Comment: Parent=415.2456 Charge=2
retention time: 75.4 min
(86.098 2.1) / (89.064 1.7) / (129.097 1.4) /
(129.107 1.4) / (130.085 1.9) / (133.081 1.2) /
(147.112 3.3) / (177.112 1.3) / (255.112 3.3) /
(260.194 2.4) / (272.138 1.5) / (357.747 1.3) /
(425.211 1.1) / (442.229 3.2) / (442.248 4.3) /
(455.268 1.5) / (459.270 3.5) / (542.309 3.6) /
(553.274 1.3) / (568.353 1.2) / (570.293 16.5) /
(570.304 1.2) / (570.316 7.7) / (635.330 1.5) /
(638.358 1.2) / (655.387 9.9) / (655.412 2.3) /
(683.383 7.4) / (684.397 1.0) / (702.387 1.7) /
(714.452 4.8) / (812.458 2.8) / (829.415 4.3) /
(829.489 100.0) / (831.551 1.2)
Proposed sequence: DRVAQIK - 98%
Formula: C35H64N12O11
Monoisotopic mass: 828.4818 Da
Intensity explained: 70%
Bonds covered: 5 of 6
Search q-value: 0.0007
Protein's organism: Helicobacter pylori
Precursor neutral mass: 828.477 Da
Ions assigned: immonium L/I = 86.098; y1-NH3 = 130.085; y1 = 147.112; b2-NH3 = 255.112; y2 = 260.194; b2 = 272.138; b4-NH3 = 425.211; b4 = 442.248; b5-NH3 = 553.274; b5 = 570.304; a6 = 655.387; b6 = 683.383; y6 = 714.452; precursor = 829.489

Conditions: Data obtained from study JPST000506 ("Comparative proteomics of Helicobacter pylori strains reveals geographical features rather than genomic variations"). Experimental condition: organism: Helicobacter pylori. Peptides were produced with trypsin as the protease.